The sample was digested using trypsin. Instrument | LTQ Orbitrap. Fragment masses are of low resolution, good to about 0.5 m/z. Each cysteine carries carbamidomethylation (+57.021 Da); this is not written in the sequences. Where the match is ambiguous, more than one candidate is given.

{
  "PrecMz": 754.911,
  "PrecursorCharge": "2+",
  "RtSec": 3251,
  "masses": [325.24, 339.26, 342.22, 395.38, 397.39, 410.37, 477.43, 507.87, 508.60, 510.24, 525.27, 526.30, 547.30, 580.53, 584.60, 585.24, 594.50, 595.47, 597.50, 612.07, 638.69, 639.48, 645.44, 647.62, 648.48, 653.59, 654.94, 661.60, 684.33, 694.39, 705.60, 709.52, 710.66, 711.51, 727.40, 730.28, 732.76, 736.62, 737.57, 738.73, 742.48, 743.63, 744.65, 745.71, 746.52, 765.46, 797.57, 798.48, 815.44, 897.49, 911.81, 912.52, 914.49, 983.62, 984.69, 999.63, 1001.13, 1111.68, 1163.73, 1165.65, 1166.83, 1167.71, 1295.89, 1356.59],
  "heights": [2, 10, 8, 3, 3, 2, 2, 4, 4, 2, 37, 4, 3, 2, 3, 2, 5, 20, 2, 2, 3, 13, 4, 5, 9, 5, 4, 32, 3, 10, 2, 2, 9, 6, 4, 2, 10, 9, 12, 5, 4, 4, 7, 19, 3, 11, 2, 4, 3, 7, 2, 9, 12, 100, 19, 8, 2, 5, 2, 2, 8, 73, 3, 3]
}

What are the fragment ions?
y4 395.38 | y6 +SL 595.47 | y7 +V 694.39 | y8 +A 765.46 | y9 +F 912.52 | y10 +S 999.63 | y12 +PA 1167.71 | y13 +Q 1295.89 | y13^2+ 648.48 | y14^2+ +N 705.60 | b3 +VNQ 342.22 | b5 +PA 510.24 | b8 +SFA 815.44 | b9 +V 914.49 | b14 1356.59 | y13-H2O^2+ 639.48 | b3-NH3 325.24 | b7-NH3 727.40 | b8-H2O 797.57 | b8-NH3 798.48 | b9-NH3 897.49 | b10-H2O 983.62 | precursor-H2O^2+ 745.71 | b10-H2O isotope 984.69

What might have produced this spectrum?
* VNQPASFAVSLNGAK[Label:13C(6)] (confidence 99%)